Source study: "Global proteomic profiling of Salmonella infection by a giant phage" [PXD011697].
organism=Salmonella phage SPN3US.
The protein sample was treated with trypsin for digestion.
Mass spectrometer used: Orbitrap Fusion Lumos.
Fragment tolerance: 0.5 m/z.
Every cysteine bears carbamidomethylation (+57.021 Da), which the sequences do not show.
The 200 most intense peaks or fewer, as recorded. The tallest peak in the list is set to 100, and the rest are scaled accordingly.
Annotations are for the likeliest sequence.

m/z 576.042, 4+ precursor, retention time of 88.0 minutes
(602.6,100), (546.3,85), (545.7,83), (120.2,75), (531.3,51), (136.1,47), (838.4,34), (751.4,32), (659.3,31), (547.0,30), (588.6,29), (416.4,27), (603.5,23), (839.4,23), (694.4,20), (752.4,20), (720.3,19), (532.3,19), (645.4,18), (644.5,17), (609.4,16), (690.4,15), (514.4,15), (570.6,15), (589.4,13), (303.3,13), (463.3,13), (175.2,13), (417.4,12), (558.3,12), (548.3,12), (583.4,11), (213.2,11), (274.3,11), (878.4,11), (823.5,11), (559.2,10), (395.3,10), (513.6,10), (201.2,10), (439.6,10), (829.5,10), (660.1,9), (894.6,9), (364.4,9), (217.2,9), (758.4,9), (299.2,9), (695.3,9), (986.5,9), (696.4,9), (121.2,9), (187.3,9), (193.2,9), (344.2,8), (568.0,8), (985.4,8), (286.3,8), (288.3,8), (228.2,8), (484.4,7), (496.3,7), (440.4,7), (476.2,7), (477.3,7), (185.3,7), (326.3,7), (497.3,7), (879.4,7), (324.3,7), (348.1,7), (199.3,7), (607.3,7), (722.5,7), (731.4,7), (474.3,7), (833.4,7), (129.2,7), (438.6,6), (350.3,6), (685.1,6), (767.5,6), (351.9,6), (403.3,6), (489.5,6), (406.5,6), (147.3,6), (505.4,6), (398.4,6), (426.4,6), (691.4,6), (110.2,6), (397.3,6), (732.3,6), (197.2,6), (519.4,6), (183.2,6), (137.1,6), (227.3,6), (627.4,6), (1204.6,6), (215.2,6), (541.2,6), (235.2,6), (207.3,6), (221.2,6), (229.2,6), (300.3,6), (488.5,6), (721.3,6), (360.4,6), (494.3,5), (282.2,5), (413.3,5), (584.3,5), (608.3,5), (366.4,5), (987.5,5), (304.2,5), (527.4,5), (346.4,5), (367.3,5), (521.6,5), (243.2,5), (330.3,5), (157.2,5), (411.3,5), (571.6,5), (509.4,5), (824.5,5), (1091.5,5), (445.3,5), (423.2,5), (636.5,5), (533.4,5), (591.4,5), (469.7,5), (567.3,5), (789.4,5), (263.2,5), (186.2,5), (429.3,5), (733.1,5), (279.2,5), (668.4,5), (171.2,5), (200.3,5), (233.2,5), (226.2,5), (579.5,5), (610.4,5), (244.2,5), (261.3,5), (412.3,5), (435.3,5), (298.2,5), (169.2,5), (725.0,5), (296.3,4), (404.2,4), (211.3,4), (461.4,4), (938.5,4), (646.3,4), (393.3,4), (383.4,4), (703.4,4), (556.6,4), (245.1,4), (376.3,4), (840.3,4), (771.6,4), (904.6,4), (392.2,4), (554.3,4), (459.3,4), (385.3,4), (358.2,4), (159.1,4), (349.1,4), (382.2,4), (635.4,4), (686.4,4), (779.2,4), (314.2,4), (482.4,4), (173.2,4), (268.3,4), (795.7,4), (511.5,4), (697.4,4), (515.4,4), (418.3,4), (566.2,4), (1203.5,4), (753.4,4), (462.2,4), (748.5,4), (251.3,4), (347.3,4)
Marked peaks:
mz,ion
175.2,y1+ +R
303.3,y2+ +Q
416.4,y3+ +I
531.3,y4+ +D
694.4,y5+ +Y
751.4,y6+ +G
838.4,y7+ +S
985.4,y8+ +F
213.2,b2+ +[+42.0106]-LG
344.2,b3+ +M
731.4,b6+ +LHH
878.4,b7+ +F
545.7,b9++ +PD
602.6,b10++ +L
659.3,b11++ +L
439.6,b11+++ or b7++
110.2,immonium H
120.2,immonium F
136.1,immonium Y
532.3,y4+ isotope
695.3,y5+ isotope
752.4,y6+ isotope
839.4,y7+ isotope
879.4,b7+ isotope
First choice: [+42.0106]-LGMLHHFPDLLFSGYDIQR (80%)
Neutral mass: 2300.139 Da